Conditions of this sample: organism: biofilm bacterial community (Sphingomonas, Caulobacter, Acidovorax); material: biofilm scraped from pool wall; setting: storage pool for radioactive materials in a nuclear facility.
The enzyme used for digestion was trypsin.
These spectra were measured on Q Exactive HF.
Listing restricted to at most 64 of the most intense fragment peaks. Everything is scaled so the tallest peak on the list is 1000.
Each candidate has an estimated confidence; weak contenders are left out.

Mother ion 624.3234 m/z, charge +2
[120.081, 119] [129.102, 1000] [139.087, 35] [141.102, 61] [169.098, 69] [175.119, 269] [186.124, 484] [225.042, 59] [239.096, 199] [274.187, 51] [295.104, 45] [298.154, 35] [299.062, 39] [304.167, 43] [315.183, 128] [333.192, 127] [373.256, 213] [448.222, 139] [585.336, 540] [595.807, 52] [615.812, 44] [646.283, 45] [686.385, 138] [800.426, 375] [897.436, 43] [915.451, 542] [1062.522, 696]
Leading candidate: GKFDNTPDVVR
ID confidence: very high, 99%
Modifications: none
Error: +1.3 ppm
Share of listed intensity explained: 73%
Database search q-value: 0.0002
Peak identities: [(120.08, "imm. F"), (169.10, "b2-NH3"), (175.12, "y1"), (186.12, "b2"), (274.19, "y2"), (315.18, "b3-H2O"), (333.19, "b3"), (373.26, "y3"), (448.22, "b4"), (585.34, "y5"), (595.81, "y10²⁺"), (615.81, "precursor-NH3²⁺"), (646.28, "b6-NH3"), (686.39, "y6"), (800.43, "y7"), (897.44, "y8-H2O"), (915.45, "y8"), (1062.52, "y9")]